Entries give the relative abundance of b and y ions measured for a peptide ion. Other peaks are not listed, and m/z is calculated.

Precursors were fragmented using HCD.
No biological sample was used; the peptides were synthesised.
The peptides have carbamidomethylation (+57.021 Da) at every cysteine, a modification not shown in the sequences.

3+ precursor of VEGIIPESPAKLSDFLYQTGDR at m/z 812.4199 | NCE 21
(175.119 4) [y1] (229.118 30) [b2] (286.140 21) [b3] (288.640 1) [y5++]
(347.167 4) [y3] (370.172 2) [y6++] (399.224 60) [b4] (448.215 6) [y4]
(500.248 1) [y8++] (512.308 55) [b5] (557.762 1) [y9++] (576.274 7) [y5]
(609.361 1) [b6] (617.856 1) [b12++] (661.372 1) [b13++] (718.885 2) [b14++]
(738.403 1) [b7] (739.337 15) [y6] (792.419 3) [b15++] (805.912 4) [y14++]
(825.435 2) [b8] (848.961 3) [b16++] (852.421 5) [y7] (913.950 1) [y16++]
(930.493 1) [b17++] (962.476 100) [y17++] (999.489 5) [y8] (1019.018 25) [y18++]
(1045.046 2) [b19++] (1073.557 1) [b20++] (1075.560 1) [y19++] (1104.071 13) [y20++]
(1114.516 2) [y9] (1201.548 2) [y10] (1314.632 1) [y11]

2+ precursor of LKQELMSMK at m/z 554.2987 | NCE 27
(147.113 12) [y1] (242.186 41) [b2] (278.153 5) [y2] (365.185 15) [y3]
(370.245 13) [b3] (433.709 2) [y7++] (496.226 11) [y4] (497.757 55) [y8++]
(499.287 3) [b4] (609.310 13) [y5] (612.372 3) [b5] (738.352 25) [y6]
(743.412 4) [b6] (830.444 3) [b7] (866.411 100) [y7] (961.485 4) [b8]
(994.506 4) [y8]

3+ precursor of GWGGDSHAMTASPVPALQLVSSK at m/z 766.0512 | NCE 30
(147.113 4) [y1] (244.108 10) [b2] (321.177 7) [y3] (420.245 6) [y4]
(471.785 46) [y9++] (533.329 7) [y5] (579.735 2) [b12++] (628.262 9) [b13++]
(661.388 8) [y6] (774.472 13) [y7] (845.509 13) [y8] (899.346 8) [b9]
(942.562 100) [y9] (1071.431 3) [b11] (1138.683 14) [y11] (1158.463 21) [b12]
(1354.584 11) [b14]

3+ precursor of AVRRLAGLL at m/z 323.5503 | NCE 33
(132.102 54) [y1] (171.113 4) [b2] (242.161 22) [b4++] (298.703 8) [b5++]
(327.214 4) [b3] (334.222 17) [b6++] (362.732 100) [b7++] (419.275 3) [b8++]
(667.436 2) [b6] (724.458 20) [b7]

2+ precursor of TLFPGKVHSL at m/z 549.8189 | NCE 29
(110.071 1) [imm. H] (132.102 2) [y1] (215.139 64) [b2] (219.134 6) [y2]
(320.692 1) [y6++] (356.193 9) [y3] (362.207 11) [b3] (369.219 31) [y7++]
(440.756 2) [b8++] (442.753 51) [y8++] (455.261 3) [y4] (484.272 2) [b9++]
(499.295 1) [y9++] (583.356 1) [y5] (640.378 9) [y6] (737.430 100) [y7]
(743.445 2) [b7] (880.504 2) [b8] (884.499 30) [y8]

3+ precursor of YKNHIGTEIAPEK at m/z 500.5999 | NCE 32
(136.074 85) [imm. Y] (147.113 44) [y1] (187.108 3) [y3++] (272.137 10) [b4++]
(276.155 8) [y2] (328.679 11) [b5++] (357.190 5) [b6++] (373.208 100) [y3]
(394.213 5) [y7++] (406.208 4) [b3] (407.714 4) [b7++] (444.245 53) [y4]
(472.235 26) [b8++] (528.777 10) [b9++] (543.267 51) [b4] (547.796 8) [y10++]
(557.329 22) [y5] (564.296 14) [b10++] (604.817 13) [y11++] (656.352 6) [b5]
(668.865 18) [y12++] (713.373 4) [b6] (787.420 9) [y7] (814.421 3) [b7]
(844.441 49) [y8] (943.463 11) [b8] (957.525 11) [y9] (1056.547 3) [b9]
(1094.584 3) [y10] (1127.584 6) [b10]

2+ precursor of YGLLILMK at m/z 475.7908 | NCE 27
(147.113 15) [y1] (221.092 38) [b2] (278.153 20) [y2] (334.176 15) [b3]
(365.748 3) [y6++] (391.237 22) [y3] (447.260 7) [b4] (504.321 30) [y4]
(560.344 4) [b5] (617.405 43) [y5] (730.490 39) [y6] (787.511 100) [y7]

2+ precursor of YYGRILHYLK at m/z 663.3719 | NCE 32
(147.113 53) [y1] (260.197 38) [y2] (423.260 25) [y3] (452.245 100) [b7++]
(533.777 68) [b8++] (540.257 15) [b4] (560.319 7) [y4] (590.319 25) [b9++]
(766.425 20) [b6] (903.484 55) [b7] (999.610 6) [y8] (1066.547 26) [b8]
(1179.631 12) [b9]

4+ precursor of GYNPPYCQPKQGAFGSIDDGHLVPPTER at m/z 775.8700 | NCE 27
(175.119 3) [y1] (221.092 23) [b2] (300.161 3) [y5++] (335.135 18) [b3]
(405.209 1) [y3] (432.188 4) [b4] (474.767 4) [y8++] (502.262 2) [y4]
(503.277 8) [y9++] (529.241 1) [b5] (547.274 2) [y15+++] (560.791 5) [y10++]
(599.315 69) [y5] (618.304 3) [y11++] (632.646 1) [y18+++] (674.846 2) [y12++]
(675.345 3) [y19+++] (698.383 16) [y6] (707.696 4) [y20+++] (718.362 2) [y13++]
(746.873 8) [y14++] (750.382 3) [y21+++] (803.725 5) [y22+++] (811.467 10) [y7]
(820.407 6) [y15++] (855.926 2) [y16++] (858.080 5) [y23+++] (884.437 8) [y17++]
(890.431 47) [y24+++] (922.782 100) [y25+++] (948.466 4) [y18++] (960.796 6) [y26+++]
(1005.548 2) [y9] (1061.040 3) [y20++] (1235.601 2) [y11]

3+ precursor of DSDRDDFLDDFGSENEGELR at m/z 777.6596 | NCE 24
(175.119 14) [y1] (203.066 3) [b2] (288.203 21) [y2] (359.180 2) [y6++]
(417.246 4) [y3] (423.701 2) [y7++] (426.162 5) [b7++] (467.217 4) [y8++]
(474.194 3) [b4] (474.267 36) [y4] (482.704 11) [b8++] (495.728 9) [y9++]
(540.217 16) [b9++] (569.262 19) [y10++] (589.221 5) [b5] (597.731 34) [b10++]
(603.310 17) [y5] (671.265 11) [b11++] (684.289 3) [y12++] (699.776 9) [b12++]
(704.248 14) [b6] (717.353 49) [y6] (743.292 7) [b13++] (846.395 30) [y7]
(851.317 51) [b7] (929.356 9) [b16++] (933.427 39) [y8] (964.401 27) [b8]
(990.449 100) [y9] (1022.388 2) [b18++] (1079.428 21) [b9] (1137.517 13) [y10]
(1194.455 66) [b10] (1252.544 8) [y11] (1341.523 15) [b11] (1367.571 9) [y12]
(1398.544 9) [b12] (1485.576 2) [b13] (1614.619 2) [b14]

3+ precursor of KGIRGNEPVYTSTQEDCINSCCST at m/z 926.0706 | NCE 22
(120.066 9) [y1] (207.098 24) [y2] (367.128 21) [y3] (378.212 21) [b7++]
(476.272 85) [b9++] (527.159 20) [y4] (557.804 100) [b10++] (608.328 59) [b11++]
(702.367 14) [b13++] (728.234 12) [y6] (766.397 17) [b14++] (830.918 27) [b15++]
(888.432 26) [b16++] (968.447 32) [b17++] (1024.989 65) [b18++] (1082.010 35) [b19++]
(1125.526 38) [b20++] (1205.542 30) [b21++]

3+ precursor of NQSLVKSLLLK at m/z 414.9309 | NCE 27
(147.113 45) [y1] (187.144 9) [y3++] (243.109 23) [b2] (243.686 1) [y4++]
(260.197 40) [y2] (287.202 4) [y5++] (330.141 3) [b3] (351.250 39) [y6++]
(373.281 58) [y3] (400.784 68) [y7++] (443.225 2) [b4] (457.326 47) [y8++]
(486.365 20) [y4] (500.842 100) [y9++] (542.293 1) [b5] (564.871 17) [y10++]
(573.397 75) [y5] (701.492 38) [y6] (757.420 1) [b7] (800.560 19) [y7]
(870.504 1) [b8] (913.644 3) [y8]

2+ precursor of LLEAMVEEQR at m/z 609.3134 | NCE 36
(175.119 19) [y1] (227.175 51) [b2] (303.178 34) [y2] (330.669 1) [y5++]
(356.218 13) [b3] (396.189 1) [y6++] (427.255 5) [b4] (432.220 20) [y3]
(561.263 38) [y4] (660.331 49) [y5] (791.372 48) [y6] (862.409 71) [y7]
(991.451 100) [y8] (1104.535 12) [y9]

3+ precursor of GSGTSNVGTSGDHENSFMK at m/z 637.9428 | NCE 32
(145.061 21) [b2] (147.113 63) [y1] (202.082 22) [b3] (278.153 16) [y2]
(303.130 20) [b4] (446.703 15) [y7++] (504.216 11) [y8++] (576.243 15) [y10++]
(626.767 15) [y11++] (655.278 100) [y12++] (704.812 40) [y13++] (755.339 12) [y6]
(761.833 15) [y14++] (805.349 29) [y15++] (884.384 10) [y17++] (892.398 11) [y7]
(1151.479 13) [y10] (1309.548 20) [y12]